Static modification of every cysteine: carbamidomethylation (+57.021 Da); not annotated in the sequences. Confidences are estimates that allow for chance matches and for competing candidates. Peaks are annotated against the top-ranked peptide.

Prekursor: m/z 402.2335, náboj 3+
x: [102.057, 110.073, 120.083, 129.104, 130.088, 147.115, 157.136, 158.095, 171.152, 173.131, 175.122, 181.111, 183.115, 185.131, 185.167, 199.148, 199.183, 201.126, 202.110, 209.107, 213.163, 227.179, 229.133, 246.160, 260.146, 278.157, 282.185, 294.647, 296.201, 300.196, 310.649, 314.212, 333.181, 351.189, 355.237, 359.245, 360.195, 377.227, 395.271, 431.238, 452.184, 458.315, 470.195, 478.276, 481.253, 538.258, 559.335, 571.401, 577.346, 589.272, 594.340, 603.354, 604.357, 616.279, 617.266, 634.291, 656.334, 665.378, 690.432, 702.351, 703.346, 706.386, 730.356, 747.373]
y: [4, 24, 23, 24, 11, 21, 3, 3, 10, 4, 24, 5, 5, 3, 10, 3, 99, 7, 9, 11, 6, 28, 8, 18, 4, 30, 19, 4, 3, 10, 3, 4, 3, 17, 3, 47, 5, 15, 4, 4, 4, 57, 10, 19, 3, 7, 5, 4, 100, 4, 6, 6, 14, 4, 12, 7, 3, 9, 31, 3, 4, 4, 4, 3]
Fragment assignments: 120.083 F immonium | 158.095 y1-NH3 | 175.122 y1 | 229.133 y2-NH3 | 246.160 y2 | 359.245 y3 | 458.315 y4 | 470.195 b4-NH3 | 571.401 y5 | 616.279 b5-H2O | 617.266 b5-NH3 | 634.291 b5 | 730.356 b6-NH3 | 747.373 b6
Ranking:
- QDKDFIVIAR [near certain]
Error: +14.5 ppm | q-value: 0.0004 | Source protein: Ribonuclease P protein component (rnpA, A0A2R8A454) | Position in protein: 77-86 | Protein's organism: Carnobacterium divergens | Observed mass: 1203.679 Da | Order not shown by the fragments: Q1-F5
Apparently also in the isolation window: IIVTVMK (2+, m/z 402.26): 147.115 y1 | 227.179 b2 | 278.157 y2 | 377.227 y3 | 478.276 y4 | 577.346 y5 | 690.432 y6

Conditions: The sample: material: bacterial cells; medium: meat simulation medium; time: exponential growth phase. Cleavage enzyme: trypsin. Instrument = Q Exactive HF-X; fragmentation = HCD.